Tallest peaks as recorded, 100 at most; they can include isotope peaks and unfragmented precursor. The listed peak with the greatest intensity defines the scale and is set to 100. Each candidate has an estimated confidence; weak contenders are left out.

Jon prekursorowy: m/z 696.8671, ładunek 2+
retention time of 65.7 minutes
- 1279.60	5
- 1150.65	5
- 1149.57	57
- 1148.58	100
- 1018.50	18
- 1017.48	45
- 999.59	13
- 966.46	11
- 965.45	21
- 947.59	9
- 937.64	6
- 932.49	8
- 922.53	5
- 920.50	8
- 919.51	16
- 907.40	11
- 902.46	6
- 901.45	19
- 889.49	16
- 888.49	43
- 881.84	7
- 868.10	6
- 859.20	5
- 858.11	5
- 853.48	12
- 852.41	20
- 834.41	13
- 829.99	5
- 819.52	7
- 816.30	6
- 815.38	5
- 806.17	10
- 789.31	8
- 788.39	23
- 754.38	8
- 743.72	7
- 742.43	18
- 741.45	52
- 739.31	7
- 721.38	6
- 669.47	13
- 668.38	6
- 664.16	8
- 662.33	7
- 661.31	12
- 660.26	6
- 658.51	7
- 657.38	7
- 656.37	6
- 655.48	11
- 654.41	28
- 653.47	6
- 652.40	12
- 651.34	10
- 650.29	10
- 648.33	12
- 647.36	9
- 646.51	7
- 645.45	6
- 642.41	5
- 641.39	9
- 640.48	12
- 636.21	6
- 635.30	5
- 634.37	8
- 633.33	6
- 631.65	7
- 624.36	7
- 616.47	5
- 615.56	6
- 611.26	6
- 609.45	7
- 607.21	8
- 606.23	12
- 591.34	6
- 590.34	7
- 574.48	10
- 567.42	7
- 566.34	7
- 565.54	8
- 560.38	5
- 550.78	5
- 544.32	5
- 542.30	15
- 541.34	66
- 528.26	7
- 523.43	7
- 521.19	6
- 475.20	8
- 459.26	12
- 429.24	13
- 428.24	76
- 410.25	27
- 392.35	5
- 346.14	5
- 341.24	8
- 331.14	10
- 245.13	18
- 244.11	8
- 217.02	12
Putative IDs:
#1 IMMT[Formyl]FSIIPSPK [strong, 90%]
Modifications: formylation on T4
Formula: C64H105N13O17S2
Explained intensity: 56%
Precursor neutral mass: 1391.720 Da
Order taken from the database: P11-K12
Labelled peaks:
mz,ion
1148.58,y_10
428.24,y_4
541.34,y_5
741.45,y_7
1017.48,y_9
888.49,y_8
654.41,y_6
410.25,y_4-H2O
965.45,b_8
852.41,b_7
1018.50,y_9 isotope
245.13,b_2
742.43,y_7 isotope
889.49,y_8 isotope
542.30,y_5 isotope
834.41,b_7-H2O
999.59,y_9-H2O
429.24,y_4 isotope
217.02,a_2
853.48,b_7 isotope
640.48,y_11^2+
652.40,b_5
655.48,y_6 isotope
966.46,b_8 isotope
331.14,y_3
244.11,y_2
634.37,b_5-H2O
624.36,a_5
739.31,b_6
653.47,b_5 isotope
721.38,b_6-H2O
1279.60,y_11

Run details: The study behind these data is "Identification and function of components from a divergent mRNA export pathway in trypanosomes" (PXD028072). Taxonomy: Trypanosoma cruzi Dm28c. Conditions of this sample: strain: Dm28c; genotype: wild type. Enzyme: trypsin. Mass spectrometer used: LTQ Orbitrap XL ETD. Fragments were measured at unit resolution, so match them within 0.5 m/z.